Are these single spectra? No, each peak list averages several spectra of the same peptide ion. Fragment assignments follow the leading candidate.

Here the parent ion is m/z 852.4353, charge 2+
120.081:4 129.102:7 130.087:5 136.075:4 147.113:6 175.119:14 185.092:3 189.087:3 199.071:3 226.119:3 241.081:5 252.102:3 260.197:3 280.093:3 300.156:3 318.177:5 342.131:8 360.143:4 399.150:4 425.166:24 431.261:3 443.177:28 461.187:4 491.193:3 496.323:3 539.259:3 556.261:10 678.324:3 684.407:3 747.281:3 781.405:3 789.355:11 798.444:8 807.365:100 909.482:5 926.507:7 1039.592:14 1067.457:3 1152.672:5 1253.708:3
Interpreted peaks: [(147.113, "y1"), (260.197, "y2"), (496.323, "y4"), (684.407, "y6"), (798.444, "y7"), (926.507, "y8"), (1039.592, "y9"), (1152.672, "y10"), (1253.708, "y11"), (129.102, "y1-H2O"), (130.087, "y1-NH3"), (909.482, "y8-NH3")]
Possible peptides:
#1 M[Oxidation]SDTTILQNSTHVIK: very high
Monoisotopic mass: 1702.8560 Da
Share of listed intensity explained: 21%
Cleavages seen: 9 of 14
Protein's organism: Escherichia coli

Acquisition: Material from Escherichia coli was analysed. Which fragmentation method? HCD.